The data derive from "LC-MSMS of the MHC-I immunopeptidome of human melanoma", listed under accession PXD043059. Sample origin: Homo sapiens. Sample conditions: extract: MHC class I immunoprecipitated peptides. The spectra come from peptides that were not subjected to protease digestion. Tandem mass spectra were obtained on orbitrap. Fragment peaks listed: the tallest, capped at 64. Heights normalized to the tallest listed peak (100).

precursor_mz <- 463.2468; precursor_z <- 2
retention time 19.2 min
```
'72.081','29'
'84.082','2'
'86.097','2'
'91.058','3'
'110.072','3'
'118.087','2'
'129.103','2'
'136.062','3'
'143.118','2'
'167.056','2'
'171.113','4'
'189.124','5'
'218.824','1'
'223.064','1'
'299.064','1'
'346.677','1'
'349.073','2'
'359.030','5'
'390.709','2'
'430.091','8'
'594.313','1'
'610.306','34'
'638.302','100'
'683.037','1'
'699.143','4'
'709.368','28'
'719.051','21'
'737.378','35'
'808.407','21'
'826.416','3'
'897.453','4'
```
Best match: AERSGHVAV
Confidence: very likely
Mods: none; Precursor error: +1.4 ppm; Explained intensity: 70%; Bonds covered: 3 of 8; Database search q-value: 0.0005; Protein match: Kelch domain-containing protein 2 (KLHDC2, Q9Y2U9); Position in protein: 30-38; Taxon: Homo sapiens; Residues whose order the peaks leave open: A1-H6
Peak labels:
- 638.302: b(6)
- 737.378: b(7)
- 610.306: a(6)
- 72.081: imm V
- 808.407: b(8)
- 189.124: y(2)
- 171.113: y(2)-H2O
- 110.072: imm H
- 118.087: y(1)